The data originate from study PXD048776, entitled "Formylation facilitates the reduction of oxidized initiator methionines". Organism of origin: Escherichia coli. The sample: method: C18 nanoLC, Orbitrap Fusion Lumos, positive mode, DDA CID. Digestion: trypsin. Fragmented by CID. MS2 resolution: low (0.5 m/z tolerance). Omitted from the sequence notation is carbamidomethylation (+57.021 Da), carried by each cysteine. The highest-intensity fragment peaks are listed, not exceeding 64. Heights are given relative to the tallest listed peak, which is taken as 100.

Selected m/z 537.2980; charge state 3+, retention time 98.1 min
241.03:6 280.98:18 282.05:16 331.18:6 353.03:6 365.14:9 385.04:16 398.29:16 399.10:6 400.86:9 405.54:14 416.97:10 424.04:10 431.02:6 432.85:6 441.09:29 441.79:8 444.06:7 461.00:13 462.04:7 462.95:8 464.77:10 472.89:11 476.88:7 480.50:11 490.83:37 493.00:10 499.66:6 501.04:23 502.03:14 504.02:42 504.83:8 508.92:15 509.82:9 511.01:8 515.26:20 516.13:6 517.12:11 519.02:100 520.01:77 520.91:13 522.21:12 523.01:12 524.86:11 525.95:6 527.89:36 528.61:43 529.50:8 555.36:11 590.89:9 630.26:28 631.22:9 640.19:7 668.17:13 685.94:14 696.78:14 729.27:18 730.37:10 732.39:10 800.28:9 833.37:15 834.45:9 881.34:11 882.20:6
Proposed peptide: [Delta:H(2)C(2)]-NVALEEQAVEAVLAK
Probability: 55%
Peak assignments: 490.83 b9^2+; 441.09 b8^2+; 630.26 y6; 501.04 y5; 729.27 y7; 696.78 b13^2+; 685.94 y13^2+; 405.54 b7^2+; 555.36 b10^2+; 881.34 b8; 424.04 b4; 732.39 b14^2+; 730.37 y7 iso1; 464.77 y9^2+; 800.28 y8; 400.86 y8^2+; 365.14 y7^2+; 590.89 b11^2+; 631.22 y6 iso1; 640.19 b12^2+; 882.20 b8 iso1; 331.18 y3